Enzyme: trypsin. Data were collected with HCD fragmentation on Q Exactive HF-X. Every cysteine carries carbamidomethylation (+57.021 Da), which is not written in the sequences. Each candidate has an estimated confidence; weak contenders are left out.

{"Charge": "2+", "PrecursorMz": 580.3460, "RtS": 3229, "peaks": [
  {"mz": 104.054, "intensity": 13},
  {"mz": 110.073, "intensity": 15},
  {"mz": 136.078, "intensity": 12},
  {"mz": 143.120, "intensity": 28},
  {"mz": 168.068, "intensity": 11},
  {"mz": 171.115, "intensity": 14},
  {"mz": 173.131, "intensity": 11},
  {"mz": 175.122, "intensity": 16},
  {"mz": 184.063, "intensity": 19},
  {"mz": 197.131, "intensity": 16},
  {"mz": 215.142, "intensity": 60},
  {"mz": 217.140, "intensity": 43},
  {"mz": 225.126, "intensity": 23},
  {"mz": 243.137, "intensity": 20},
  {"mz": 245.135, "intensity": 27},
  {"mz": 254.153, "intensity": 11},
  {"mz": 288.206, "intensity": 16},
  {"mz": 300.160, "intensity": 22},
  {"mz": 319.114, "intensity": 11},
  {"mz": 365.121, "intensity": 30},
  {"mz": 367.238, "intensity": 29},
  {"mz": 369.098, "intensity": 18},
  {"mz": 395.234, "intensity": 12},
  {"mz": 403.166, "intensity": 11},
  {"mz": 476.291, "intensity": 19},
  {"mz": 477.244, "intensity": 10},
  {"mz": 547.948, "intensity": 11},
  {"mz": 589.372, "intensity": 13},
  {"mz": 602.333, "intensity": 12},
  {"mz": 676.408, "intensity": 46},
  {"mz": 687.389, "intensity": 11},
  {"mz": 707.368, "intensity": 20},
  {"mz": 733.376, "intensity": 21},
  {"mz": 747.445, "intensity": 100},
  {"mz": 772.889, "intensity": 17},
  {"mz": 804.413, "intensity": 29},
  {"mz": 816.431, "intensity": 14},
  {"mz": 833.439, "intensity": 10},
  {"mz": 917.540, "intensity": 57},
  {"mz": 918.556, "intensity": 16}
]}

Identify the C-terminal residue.
The residue is arginine (R).

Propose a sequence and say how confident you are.
ELGIASLSTLR (firm)

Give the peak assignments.
175.12 (y1), 288.21 (y2), 476.29 (y4), 589.37 (y5), 676.41 (y6), 747.45 (y7), 243.14 (b2), 300.16 (b3), 225.13 (b2-H2O), 395.23 (b4-H2O), 215.14 (a2), 143.12 (int LG-CO), 171.12 (int LG)